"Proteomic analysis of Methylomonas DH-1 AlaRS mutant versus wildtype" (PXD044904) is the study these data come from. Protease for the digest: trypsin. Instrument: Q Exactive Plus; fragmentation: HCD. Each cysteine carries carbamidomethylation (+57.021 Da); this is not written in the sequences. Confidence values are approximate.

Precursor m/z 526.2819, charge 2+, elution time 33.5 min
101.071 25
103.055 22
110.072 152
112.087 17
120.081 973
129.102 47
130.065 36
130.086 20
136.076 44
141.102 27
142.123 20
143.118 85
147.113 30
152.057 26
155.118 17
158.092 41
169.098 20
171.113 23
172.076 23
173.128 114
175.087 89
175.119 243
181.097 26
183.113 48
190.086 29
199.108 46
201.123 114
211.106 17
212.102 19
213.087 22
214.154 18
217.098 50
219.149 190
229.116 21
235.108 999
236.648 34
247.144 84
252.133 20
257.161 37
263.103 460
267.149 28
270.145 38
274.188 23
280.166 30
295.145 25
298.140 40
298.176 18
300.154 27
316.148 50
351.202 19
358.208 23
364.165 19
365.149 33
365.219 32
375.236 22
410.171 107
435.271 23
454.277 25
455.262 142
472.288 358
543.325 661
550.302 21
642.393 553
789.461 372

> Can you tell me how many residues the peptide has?
Length: 9 residues.

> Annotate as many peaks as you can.
| m/z | ion |
|---|---|
| 175.119 | y1 |
| 274.188 | y2 |
| 375.236 | y3 |
| 472.288 | y4 |
| 236.648 | y4++ |
| 543.325 | y5 |
| 642.393 | y6 |
| 789.461 | y7 |
| 263.103 | b2 |
| 410.171 | b3 |
| 158.092 | y1-NH3 |
| 257.161 | y2-NH3 |
| 358.208 | y3-NH3 |
| 454.277 | y4-H2O |
| 455.262 | y4-NH3 |
| 235.108 | a2 |
| 141.102 | internal-AP-CO |
| 143.118 | internal-VA-CO |
| 169.098 | internal-AP |
| 171.113 | internal-VA |
| 173.128 | internal-TV-CO |
| 181.097 | internal-PT-H2O |
| 183.113 | internal-TV-H2O |
| 199.108 | internal-PT |
| 201.123 | internal-TV |
| 219.149 | internal-FV-CO |
| 247.144 | internal-FV |
| 252.133 | internal-APT-H2O |
| 267.149 | internal-FF-CO |
| 270.145 | internal-APT |
| 280.166 | internal-PTV-H2O |
| 295.145 | internal-FF |
| 298.176 | internal-PTV |
| 112.087 | imm(R-NH3) |
| 120.081 | imm(F) |

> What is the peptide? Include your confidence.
{"DFFVAPTVR": "almost certain, 99%"}